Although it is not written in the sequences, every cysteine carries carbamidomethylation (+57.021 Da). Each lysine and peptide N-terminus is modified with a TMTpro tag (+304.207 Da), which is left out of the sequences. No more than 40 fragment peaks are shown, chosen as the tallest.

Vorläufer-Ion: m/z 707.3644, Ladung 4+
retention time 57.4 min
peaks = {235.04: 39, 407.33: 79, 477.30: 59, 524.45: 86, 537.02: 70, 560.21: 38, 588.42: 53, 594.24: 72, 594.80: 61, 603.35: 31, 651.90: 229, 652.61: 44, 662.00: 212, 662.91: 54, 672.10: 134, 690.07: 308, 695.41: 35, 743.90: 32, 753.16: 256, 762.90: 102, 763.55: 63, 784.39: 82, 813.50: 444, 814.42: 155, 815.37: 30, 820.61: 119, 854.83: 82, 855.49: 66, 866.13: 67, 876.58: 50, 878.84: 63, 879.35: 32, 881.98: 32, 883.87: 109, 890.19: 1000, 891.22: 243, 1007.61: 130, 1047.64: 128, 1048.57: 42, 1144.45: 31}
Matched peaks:
m/z 813.50: y7
m/z 407.33: y7++
m/z 1047.64: y9
m/z 524.45: y9++
m/z 662.00: y12++
m/z 762.90: y14++
m/z 820.61: y15++
m/z 784.39: y18+++
m/z 477.30: b2
m/z 537.02: b4++
m/z 594.24: b5++
m/z 651.90: b6++
m/z 695.41: b7++
m/z 753.16: b8++
m/z 854.83: b10++
m/z 890.19: b11++
m/z 1007.61: b13++
m/z 672.10: b13+++
m/z 814.42: y7 isotope
m/z 1048.57: y9 isotope
Candidate sequences: {"GDYKDN(deam)SDFGAPHPQVQSVR": "98%"}
PTMs: deamidation on N6
Molecular formula: C111[13C]14H190N30[15N]4O40
Share of listed intensity explained: 71%
Measured neutral mass: 2825.428 Da

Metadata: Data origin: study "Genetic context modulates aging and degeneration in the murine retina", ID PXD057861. The sample material stems from Mus musculus. Sample details: material: retina; mixed conditions: nine mouse strains at 4, 12 and 18 months, both sexes, plus pooled carrier channel. Proteolytic enzyme: trypsin. Instrument: Orbitrap Eclipse (fragmentation by CID). The fragment scans are low resolution (about ±0.5 m/z).